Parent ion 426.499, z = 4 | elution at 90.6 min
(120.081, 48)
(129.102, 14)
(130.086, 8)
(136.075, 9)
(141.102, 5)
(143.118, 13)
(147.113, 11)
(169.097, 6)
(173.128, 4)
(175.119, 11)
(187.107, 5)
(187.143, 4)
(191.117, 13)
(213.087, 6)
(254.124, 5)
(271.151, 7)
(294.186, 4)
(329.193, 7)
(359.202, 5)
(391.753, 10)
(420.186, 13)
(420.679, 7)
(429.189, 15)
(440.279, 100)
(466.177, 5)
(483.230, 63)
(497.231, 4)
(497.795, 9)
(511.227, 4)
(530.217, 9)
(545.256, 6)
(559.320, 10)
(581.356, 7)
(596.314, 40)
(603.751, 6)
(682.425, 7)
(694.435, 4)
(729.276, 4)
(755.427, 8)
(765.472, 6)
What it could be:
1. NRPDIIDPAILRPGR (prob. 80%)
2. NRPDILDPALLRPGR (prob. 15%)
These differ only by I and L, which have the same mass.
Measured neutral mass: 1701.967 Da
Assignments, assuming the first:
440.279: y8++
483.230: b4+
596.314: b5+
175.119: y1+
391.753: y7++
497.795: y9++
581.356: y5-NH3+
329.193: y3+
271.151: b2+
213.087: internal PD
169.097: internal PA
765.472: y7-NH3+
254.124: b2-NH3+
141.102: internal PA-CO
694.435: y6-NH3+

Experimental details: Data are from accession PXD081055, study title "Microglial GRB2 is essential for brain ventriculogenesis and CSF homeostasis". The sample under study is from Mus musculus. Experimental condition: material: whole brain; genotype: wild type (Grb2 fl/fl control). The peptides result from digestion with trypsin. Acquisition details: instrument Q Exactive Plus, fragmentation HCD.